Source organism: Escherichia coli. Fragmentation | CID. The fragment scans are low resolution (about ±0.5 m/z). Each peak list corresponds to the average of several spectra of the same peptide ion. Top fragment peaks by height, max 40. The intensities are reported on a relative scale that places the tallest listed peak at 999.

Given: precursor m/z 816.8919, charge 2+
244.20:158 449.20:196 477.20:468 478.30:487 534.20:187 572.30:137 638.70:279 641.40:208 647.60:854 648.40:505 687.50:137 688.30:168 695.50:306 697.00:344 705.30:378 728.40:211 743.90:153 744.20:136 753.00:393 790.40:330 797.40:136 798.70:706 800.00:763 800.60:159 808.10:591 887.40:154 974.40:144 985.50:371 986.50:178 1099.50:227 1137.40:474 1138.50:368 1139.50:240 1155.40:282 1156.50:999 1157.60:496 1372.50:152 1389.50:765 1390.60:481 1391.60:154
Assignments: 244.20 -> y2 +PK | 478.30 -> y4 +PH | 641.40 -> y5 +Y | 728.40 -> y6 +S | 985.50 -> y9 +GLS | 1099.50 -> y10 +N | 1156.50 -> y11 +G | 647.60 -> y12²⁺ +H | 697.00 -> y13²⁺ +V | 477.20 -> b4 | 534.20 -> b5 +G | 705.30 -> b7 +NG | 1155.40 -> b11 | 1389.50 -> b13 +PH | 695.50 -> b13²⁺ | 743.90 -> b14²⁺ +P | 797.40 -> y7-H2O | 688.30 -> b7-NH3 | 887.40 -> b9-H2O | 974.40 -> b10-H2O | 1372.50 -> b13-NH3 | 449.20 -> a4 | 808.10 -> p-H2O²⁺ | 986.50 -> y9 iso1 | 1157.60 -> y11 iso1 | 1390.60 -> b13 iso1
Top candidate: Q[Gln->pyro-Glu]EVHGNGLSSYPHPK [confident, 99%]
Mods: cyclisation to pyroglutamate on Q1 | Formula: C72H105N21O23 | Monoisotopic mass: 1631.7692 Da | Protein: Pyruvate dehydrogenase E1 component (aceE, P0AFG8) | Position in protein: 168-182